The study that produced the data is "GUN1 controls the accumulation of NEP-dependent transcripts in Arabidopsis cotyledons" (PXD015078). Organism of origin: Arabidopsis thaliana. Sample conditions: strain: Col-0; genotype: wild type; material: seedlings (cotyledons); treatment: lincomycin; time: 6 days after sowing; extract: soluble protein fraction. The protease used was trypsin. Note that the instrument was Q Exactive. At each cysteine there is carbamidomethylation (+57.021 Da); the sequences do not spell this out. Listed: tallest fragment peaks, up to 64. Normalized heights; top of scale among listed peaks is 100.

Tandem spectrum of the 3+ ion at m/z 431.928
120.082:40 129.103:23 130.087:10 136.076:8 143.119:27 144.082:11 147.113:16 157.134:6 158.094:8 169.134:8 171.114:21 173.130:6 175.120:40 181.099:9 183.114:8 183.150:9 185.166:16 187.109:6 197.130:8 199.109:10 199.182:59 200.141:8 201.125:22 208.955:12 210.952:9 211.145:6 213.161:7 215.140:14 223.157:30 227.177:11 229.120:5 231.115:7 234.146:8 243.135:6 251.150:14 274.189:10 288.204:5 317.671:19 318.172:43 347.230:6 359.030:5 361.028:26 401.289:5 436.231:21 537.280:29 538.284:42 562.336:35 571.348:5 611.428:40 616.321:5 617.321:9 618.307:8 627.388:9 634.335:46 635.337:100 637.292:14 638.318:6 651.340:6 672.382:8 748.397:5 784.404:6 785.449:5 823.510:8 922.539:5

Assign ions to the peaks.
175.120 -> y_1 +R, 288.204 -> y_2 +L, 401.289 -> y_3 +I, 627.388 -> y_5 +PE, 823.510 -> y_7 +PV, 562.336 -> y_10^2+ +SGR, 171.114 -> b_2 +GL, 158.094 -> y_1-NH3, 143.119 -> a_2

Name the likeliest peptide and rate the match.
{"GLSGRPVPEILR": "99%"}

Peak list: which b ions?
b2.